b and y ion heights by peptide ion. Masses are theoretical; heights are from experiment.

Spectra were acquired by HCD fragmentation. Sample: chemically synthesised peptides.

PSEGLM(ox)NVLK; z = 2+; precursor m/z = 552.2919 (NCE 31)
1. 147.113 = 441 <y1>
2. 185.092 = 650 <b2>
3. 260.197 = 284 <y2>
4. 314.135 = 164 <b3>
5. 359.265 = 50 <y3>
6. 371.156 = 56 <b4>
7. 460.250 = 41 <y8++>
8. 473.308 = 95 <y4>
9. 484.240 = 81 <b5>
10. 503.766 = 57 <y9++>
11. 620.344 = 203 <y5>
12. 631.276 = 66 <b6>
13. 733.428 = 89 <y6>
14. 745.319 = 104 <b7>
15. 790.449 = 486 <y7>
16. 844.387 = 163 <b8>
17. 919.492 = 557 <y8>
18. 957.471 = 82 <b9>
19. 1006.524 = 999 <y9>

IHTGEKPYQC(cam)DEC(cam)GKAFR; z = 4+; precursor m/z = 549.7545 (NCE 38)
1. 175.119 = 334 <y1>
2. 251.150 = 999 <b2>
3. 261.163 = 33 <y4++>
4. 289.674 = 62 <y5++>
5. 322.187 = 249 <y2>
6. 352.198 = 76 <b3>
7. 369.689 = 220 <y6++>
8. 393.224 = 834 <y3>
9. 409.219 = 13 <b4>
10. 434.211 = 102 <y7++>
11. 491.724 = 74 <y8++>
12. 510.887 = 97 <y12+++>
13. 521.319 = 189 <y4>
14. 538.262 = 43 <b5>
15. 553.585 = 42 <y13+++>
16. 571.740 = 209 <y9++>
17. 578.341 = 641 <y5>
18. 615.607 = 27 <y15+++>
19. 635.769 = 134 <y10++>
20. 649.289 = 83 <y16+++>
21. 717.300 = 192 <y11++>
22. 738.372 = 414 <y6>
23. 765.827 = 417 <y12++>
24. 829.874 = 55 <y13++>
25. 867.414 = 272 <y7>
26. 922.906 = 16 <y15++>
27. 982.441 = 238 <y8>
28. 1142.472 = 317 <y9>
29. 1270.530 = 117 <y10>
30. 1433.594 = 49 <y11>
31. 1530.646 = 55 <y12>

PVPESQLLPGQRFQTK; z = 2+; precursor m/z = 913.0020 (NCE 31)
1. 147.113 = 46 <y1>
2. 197.128 = 129 <b2>
3. 248.160 = 21 <y2>
4. 638.314 = 17 <b6>
5. 679.389 = 20 <y5>
6. 701.894 = 54 <y12++>
7. 751.398 = 58 <b7>
8. 814.941 = 944 <y14++>
9. 864.469 = 168 <y7>
10. 864.476 = 168 <y15++>
11. 864.483 = 168 <b8>
12. 961.521 = 999 <y8>
13. 961.535 = 999 <b9>
14. 1074.605 = 237 <y9>
15. 1187.690 = 80 <y10>
16. 1315.748 = 43 <y11>
17. 1402.780 = 62 <y12>
18. 1531.823 = 15 <y13>
19. 1628.875 = 80 <y14>

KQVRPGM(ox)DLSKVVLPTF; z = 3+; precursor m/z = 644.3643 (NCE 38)
1. 166.086 = 635 <y1>
2. 257.161 = 64 <b2>
3. 267.134 = 750 <y2>
4. 356.229 = 48 <b3>
5. 364.187 = 999 <y3>
6. 464.737 = 171 <b8++>
7. 477.271 = 101 <y4>
8. 512.330 = 161 <b4>
9. 521.279 = 130 <b9++>
10. 564.795 = 196 <b10++>
11. 628.843 = 424 <b11++>
12. 661.855 = 42 <y12++>
13. 666.405 = 57 <b6>
14. 678.377 = 337 <b12++>
15. 727.911 = 164 <b13++>
16. 784.453 = 61 <b14++>
17. 813.440 = 18 <b7>
18. 928.467 = 142 <b8>
19. 1041.551 = 93 <b9>
20. 1128.583 = 127 <b10>
21. 1256.678 = 27 <b11>

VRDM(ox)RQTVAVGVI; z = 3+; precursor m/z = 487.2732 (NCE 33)
1. 132.102 = 370 <y1>
2. 231.170 = 25 <y2>
3. 256.177 = 7 <b2>
4. 337.674 = 2 <b5++>
5. 371.204 = 45 <b3>
6. 452.227 = 13 <b7++>
7. 458.297 = 3 <y5>
8. 501.761 = 30 <b8++>
9. 537.280 = 203 <b9++>
10. 586.814 = 81 <b10++>
11. 615.325 = 999 <b11++>
12. 664.859 = 232 <b12++>
13. 1229.642 = 6 <b11>

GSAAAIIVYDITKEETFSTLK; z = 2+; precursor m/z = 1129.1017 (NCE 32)
1. 147.113 = 88 <y1>
2. 216.098 = 112 <b3>
3. 260.197 = 110 <y2>
4. 287.135 = 295 <b4>
5. 358.172 = 999 <b5>
6. 361.245 = 90 <y3>
7. 448.277 = 104 <y4>
8. 471.256 = 787 <b6>
9. 584.340 = 337 <b7>
10. 595.345 = 96 <y5>
11. 683.409 = 109 <b8>
12. 696.393 = 108 <y6>
13. 787.901 = 35 <y13++>
14. 825.435 = 115 <y7>
15. 837.435 = 130 <y14++>
16. 846.472 = 33 <b9>
17. 893.977 = 145 <y15++>
18. 950.519 = 76 <y16++>
19. 954.478 = 176 <y8>
20. 961.499 = 39 <b10>
21. 986.038 = 63 <y17++>
22. 1021.556 = 29 <y18++>
23. 1074.583 = 28 <b11>
24. 1082.573 = 143 <y9>
25. 1183.620 = 213 <y10>
26. 1296.705 = 176 <y11>
27. 1411.731 = 276 <y12>
28. 1432.768 = 24 <b14>
29. 1561.811 = 25 <b15>
30. 1574.795 = 466 <y13>
31. 1673.863 = 378 <y14>
32. 1786.947 = 247 <y15>
33. 1900.031 = 54 <y16>

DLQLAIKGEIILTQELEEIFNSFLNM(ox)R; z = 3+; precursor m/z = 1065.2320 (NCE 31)
1. 175.119 = 207 <y1>
2. 322.154 = 179 <y2>
3. 357.177 = 348 <b3>
4. 436.197 = 641 <y3>
5. 470.261 = 306 <b4>
6. 541.298 = 674 <b5>
7. 549.281 = 368 <y4>
8. 597.858 = 272 <b11++>
9. 654.400 = 826 <b12++>
10. 696.350 = 344 <y5>
11. 704.924 = 319 <b13++>
12. 783.382 = 487 <y6>
13. 833.475 = 688 <b15++>
14. 897.425 = 658 <y7>
15. 954.538 = 105 <b17++>
16. 968.541 = 345 <b9>
17. 1044.493 = 999 <y8>
18. 1081.625 = 667 <b10>
19. 1157.577 = 344 <y9>
20. 1194.709 = 506 <b11>
21. 1286.620 = 315 <y10>
22. 1307.793 = 383 <b12>
23. 1408.841 = 167 <b13>
24. 1415.662 = 239 <y11>
25. 1528.746 = 164 <y12>